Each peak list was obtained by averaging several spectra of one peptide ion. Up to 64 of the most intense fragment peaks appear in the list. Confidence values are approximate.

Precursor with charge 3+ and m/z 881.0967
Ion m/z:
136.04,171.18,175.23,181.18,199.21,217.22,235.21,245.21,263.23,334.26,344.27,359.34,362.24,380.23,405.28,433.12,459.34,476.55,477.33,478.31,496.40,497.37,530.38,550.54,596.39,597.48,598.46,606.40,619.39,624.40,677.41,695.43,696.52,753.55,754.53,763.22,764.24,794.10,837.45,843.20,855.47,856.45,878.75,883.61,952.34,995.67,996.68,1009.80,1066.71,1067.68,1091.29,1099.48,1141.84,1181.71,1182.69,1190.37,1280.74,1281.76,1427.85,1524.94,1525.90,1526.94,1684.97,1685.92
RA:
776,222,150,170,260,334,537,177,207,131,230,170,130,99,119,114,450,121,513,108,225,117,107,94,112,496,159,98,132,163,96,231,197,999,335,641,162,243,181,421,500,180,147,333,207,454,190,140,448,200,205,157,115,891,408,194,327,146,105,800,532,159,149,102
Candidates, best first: {"VYPTYDFAC(cam)PFVDALEGVTHALR": "near certain, 99%"}
Modifications: carbamidomethylation on C9
Calculated monoisotopic mass: 2640.2683 Da
Order not shown by the fragments: V1-Y2, L15-E16, A21-L22
Peak annotations:
ion	m/z
imm. Y	136.04
y1	175.23
a2	235.21
b2-H2O	245.21
b2	263.23
y3	359.34
y4	496.40
a5	596.39
y5	597.48
y5 isotope	598.46
b5-H2O	606.40
b5	624.40
y6	696.52
y7	753.55
y7 isotope	754.53
y14 2+	763.22
y21 3+	794.10
y15 2+	843.20
y16 2+	878.75
y17 2+	952.34
y9	995.67
y9 isotope	996.68
y18 2+	1009.80
y10	1066.71
y10 isotope	1067.68
y19 2+	1091.29
b9-H2O	1099.48
y20 2+	1141.84
y11	1181.71
y11 isotope	1182.69
y21 2+	1190.37
y12	1280.74
y12 isotope	1281.76
y13	1427.85
y14	1524.94
y14 isotope	1525.90
y15	1684.97
y15 isotope	1685.92

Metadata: Sample: Zea mays. Fragmented by HCD. Low-resolution MS/MS; allow 0.5 m/z on fragment masses.